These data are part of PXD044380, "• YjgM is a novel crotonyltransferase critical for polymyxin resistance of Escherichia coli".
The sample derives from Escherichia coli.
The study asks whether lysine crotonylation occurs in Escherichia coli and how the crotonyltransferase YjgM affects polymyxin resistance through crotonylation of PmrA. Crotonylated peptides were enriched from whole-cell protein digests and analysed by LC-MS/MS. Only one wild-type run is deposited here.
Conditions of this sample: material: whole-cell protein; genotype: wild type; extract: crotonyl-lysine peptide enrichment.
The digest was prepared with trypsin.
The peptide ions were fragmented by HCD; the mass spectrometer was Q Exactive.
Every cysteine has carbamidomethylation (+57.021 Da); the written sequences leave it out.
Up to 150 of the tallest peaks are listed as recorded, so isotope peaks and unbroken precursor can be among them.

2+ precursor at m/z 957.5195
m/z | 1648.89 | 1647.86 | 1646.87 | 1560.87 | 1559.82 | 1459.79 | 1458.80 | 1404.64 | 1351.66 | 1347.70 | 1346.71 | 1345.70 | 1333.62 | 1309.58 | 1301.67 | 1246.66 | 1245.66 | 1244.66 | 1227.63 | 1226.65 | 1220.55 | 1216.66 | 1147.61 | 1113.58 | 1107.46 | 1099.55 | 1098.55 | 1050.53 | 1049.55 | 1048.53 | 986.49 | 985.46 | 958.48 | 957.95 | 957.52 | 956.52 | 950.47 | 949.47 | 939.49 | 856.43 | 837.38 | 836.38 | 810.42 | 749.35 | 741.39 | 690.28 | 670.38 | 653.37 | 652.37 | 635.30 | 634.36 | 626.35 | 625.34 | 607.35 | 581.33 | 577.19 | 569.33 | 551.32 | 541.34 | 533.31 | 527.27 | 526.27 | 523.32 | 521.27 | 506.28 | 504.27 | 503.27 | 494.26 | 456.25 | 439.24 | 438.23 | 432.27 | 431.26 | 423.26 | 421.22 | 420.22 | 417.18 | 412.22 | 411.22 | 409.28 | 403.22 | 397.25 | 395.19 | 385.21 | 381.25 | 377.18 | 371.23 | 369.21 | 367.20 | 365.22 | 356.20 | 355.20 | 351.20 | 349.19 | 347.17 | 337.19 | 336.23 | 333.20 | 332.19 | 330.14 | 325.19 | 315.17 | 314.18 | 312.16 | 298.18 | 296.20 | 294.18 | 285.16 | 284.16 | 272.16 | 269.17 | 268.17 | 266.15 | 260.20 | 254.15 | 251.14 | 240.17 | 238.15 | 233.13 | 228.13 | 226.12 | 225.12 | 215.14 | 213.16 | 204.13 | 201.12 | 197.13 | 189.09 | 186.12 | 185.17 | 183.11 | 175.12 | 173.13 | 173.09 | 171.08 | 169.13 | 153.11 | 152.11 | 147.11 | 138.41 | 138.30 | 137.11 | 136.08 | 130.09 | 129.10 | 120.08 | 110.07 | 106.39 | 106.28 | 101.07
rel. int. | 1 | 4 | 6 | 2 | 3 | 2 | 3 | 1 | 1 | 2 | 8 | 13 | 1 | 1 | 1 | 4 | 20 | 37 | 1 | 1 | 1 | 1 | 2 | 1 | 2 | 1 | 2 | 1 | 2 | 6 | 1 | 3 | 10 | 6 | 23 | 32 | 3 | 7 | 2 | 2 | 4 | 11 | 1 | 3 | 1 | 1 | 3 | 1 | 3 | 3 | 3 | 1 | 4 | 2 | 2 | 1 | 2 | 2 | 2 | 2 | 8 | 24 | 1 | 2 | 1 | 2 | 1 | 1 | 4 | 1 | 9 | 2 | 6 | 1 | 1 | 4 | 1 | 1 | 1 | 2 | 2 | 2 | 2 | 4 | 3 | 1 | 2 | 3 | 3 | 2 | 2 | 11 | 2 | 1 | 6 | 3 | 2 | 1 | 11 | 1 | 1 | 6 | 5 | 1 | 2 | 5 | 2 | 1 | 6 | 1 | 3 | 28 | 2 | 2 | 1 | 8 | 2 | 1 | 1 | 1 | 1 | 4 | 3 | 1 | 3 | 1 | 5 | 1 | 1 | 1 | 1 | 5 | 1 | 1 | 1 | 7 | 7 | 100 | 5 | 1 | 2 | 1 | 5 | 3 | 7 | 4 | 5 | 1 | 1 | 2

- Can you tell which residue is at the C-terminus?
  The residue is lysine (K).

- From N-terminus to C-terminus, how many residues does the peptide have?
  17 amino acid residues.

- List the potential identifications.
  1. AK(cr)STLTPVVISNMDEIK (near certain, 99%)

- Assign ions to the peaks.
  129.10 is y1-H2O, 130.09 is y1-NH3, 147.11 is y1, 240.17 is a2, 251.14 is b2-NH3, 260.20 is y2, 268.17 is b2, 269.17 is b2 iso1, 296.20 is internal PVV, 298.18 is internal TPV, 315.17 is internal ISN, 337.19 is b3-H2O, 355.20 is b3, 356.20 is b3 iso1, 367.20 is internal K(cr)ST-H2O, 371.23 is y3-H2O, 385.21 is internal K(cr)ST, 403.22 is internal STLT, 409.28 is internal PVVI, 438.23 is b4-H2O, 439.24 is b4-H2O iso1, 456.25 is b4, 504.27 is y4, 551.32 is b5-H2O, 569.33 is b5, 652.37 is b6-H2O, 653.37 is b6-H2O iso1, 670.38 is b6, 749.35 is y6, 836.38 is y7, 837.38 is y7 iso1, 949.47 is y8, 950.47 is y8 iso1, 957.52 is parent^2+, 1048.53 is y9, 1147.61 is y10, 1226.65 is y11-H2O, 1227.63 is y11-NH3, 1244.66 is y11, 1245.66 is y11 iso1, 1246.66 is y11 iso2, 1345.70 is y12, 1346.71 is y12 iso1, 1347.70 is y12 iso2, 1559.82 is y14, 1646.87 is y15
Likely co-fragmented peptide: ATYTQTHMDFIIEAFK/2 at m/z 958.47, with 173.09 is b2, 294.18 is y2, 365.22 is y3, 494.26 is y4, 607.35 is y5, 1309.58 is b11